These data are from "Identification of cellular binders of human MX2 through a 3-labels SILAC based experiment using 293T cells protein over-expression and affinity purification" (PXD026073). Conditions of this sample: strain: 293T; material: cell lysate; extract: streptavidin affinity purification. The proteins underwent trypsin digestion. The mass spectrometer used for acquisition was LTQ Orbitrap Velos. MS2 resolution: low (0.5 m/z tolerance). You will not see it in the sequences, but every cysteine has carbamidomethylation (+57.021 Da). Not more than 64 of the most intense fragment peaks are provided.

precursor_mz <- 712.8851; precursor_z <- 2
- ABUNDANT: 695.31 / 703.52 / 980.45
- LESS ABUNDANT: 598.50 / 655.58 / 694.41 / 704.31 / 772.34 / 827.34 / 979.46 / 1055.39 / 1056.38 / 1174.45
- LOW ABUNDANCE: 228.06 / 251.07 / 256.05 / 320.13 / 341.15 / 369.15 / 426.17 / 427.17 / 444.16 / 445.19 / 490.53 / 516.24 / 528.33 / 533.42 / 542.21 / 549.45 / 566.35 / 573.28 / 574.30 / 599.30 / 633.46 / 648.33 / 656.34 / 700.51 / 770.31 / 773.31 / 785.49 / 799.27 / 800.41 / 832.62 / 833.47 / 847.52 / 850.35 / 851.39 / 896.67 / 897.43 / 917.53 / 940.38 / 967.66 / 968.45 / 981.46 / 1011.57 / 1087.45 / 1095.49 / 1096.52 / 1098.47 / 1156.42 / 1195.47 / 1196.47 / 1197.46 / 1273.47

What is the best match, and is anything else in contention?
LHSFLGDDVFLR(+6)
Assignment confidence: 99%

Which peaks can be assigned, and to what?
251.07: b2+ | 320.13: b3-H2O+ | 598.50: b5+ | 655.58: y5+ or b6+ | 703.52: parent-H2O++ | 827.34: y7+ | 1087.45: y9+ | 1174.45: y10+

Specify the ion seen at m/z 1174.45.
The ion y10+ accounts for m/z 1174.45: the last 10 residues (SFLGDDVFLR), charge 1+.

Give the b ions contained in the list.
b2 and b5.